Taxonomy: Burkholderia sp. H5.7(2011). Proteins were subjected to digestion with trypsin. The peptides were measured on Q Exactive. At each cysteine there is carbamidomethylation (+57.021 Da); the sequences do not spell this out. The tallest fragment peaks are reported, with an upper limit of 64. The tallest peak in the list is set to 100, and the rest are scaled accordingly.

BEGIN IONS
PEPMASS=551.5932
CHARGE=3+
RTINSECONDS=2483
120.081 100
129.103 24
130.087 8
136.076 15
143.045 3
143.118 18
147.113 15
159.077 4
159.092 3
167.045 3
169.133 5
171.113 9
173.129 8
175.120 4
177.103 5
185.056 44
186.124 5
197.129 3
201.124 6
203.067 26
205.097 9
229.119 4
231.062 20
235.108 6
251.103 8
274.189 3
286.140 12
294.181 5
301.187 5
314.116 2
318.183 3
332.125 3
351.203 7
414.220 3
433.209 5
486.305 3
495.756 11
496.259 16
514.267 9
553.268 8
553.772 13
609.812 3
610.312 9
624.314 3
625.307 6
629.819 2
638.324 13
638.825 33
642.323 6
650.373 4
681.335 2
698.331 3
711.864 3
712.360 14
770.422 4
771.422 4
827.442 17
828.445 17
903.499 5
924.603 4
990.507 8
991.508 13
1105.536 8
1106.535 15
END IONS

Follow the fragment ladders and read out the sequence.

The precursor is at m/z 551.5932, its charge is 3+, and its neutral mass is 1651.758 Da.

y series read C-terminus first; origin at water plus a proton (19.018):
y1 147.113: +128.095 = K
y2 294.181: +147.068 = F
y3 351.203: +57.022 = G
y4 514.267: +163.064 = Y
y5 642.323: +128.056 = Q
y6 770.422: +128.099 = K
y7 827.442: +57.020 = G
y8 990.507: +163.065 = Y
y9 1105.536: +115.029 = D
Remaining mass between the last y ion and MH+: 547.23 = residues not identified by this step

What the steps support is {547.23}DYGKQYGFK; they leave the rest open.

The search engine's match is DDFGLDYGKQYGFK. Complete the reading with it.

DDFGL accounts for the 547.23 gap (calc. 547.228).
Its calculated mass is 1651.752 Da, and the precursor gives 1651.758.

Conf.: 99%
Peak labels:
y1 147.11
y2 294.18
y3 351.20
y4 514.27
y5 642.32
y6 770.42
y7 827.44
y7++ 414.22
y8 990.51
y8++ 495.76
y9 1105.54
y9++ 553.27
y10++ 609.81
y11++ 638.32
y12++ 711.86
b2 231.06
y1-H2O 129.10
y1-NH3 130.09
y4-H2O 496.26
a2 203.07
int GL-CO 143.12
int GL 171.11
int FG-CO 177.10
int GK 186.12
int LD-CO 201.12
int FG 205.10
int LD 229.12
int GLD 286.14
int FGL 318.18
int DFGL 433.21
immonium F 120.08
immonium Y 136.08
y7 isotope 828.45